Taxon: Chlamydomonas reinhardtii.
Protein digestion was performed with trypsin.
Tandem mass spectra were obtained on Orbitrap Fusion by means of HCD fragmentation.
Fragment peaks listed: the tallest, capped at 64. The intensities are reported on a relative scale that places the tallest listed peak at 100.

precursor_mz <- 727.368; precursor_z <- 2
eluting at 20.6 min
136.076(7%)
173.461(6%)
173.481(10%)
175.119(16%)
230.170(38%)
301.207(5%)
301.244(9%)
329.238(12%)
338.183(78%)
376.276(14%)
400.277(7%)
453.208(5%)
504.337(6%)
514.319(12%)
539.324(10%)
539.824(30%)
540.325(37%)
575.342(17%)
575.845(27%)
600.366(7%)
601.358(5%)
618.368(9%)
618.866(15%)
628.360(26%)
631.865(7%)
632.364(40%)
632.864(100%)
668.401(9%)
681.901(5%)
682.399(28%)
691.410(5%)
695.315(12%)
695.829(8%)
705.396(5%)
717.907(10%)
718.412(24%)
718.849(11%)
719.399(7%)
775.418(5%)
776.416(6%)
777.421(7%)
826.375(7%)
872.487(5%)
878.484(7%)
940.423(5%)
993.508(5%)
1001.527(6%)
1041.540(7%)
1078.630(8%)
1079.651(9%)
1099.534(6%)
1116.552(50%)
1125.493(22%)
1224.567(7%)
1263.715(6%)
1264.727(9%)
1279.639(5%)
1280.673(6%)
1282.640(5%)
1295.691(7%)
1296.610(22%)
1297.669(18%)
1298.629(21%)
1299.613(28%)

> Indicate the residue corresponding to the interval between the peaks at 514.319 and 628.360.
They sit 114.041 apart, and that matches asparagine (N) (residue mass 114.043).

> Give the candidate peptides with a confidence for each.
(tmt)-VANNPFEDYR (almost certain, 99%)

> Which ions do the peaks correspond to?
imm Y 136.08; y_1 175.12; whole tag 230.17; a_1 301.24; b_1 329.24; y_2 338.18; b_2 400.28; y_3 453.21; b_3 514.32; a_4 600.37; b_4 628.36; precursor-NH3 2+ 718.85; y_6 826.38; b_6 872.49; y_7 940.42; b_7 1001.53; b_8-NH3 1099.53; b_8 1116.55; y_9 1125.49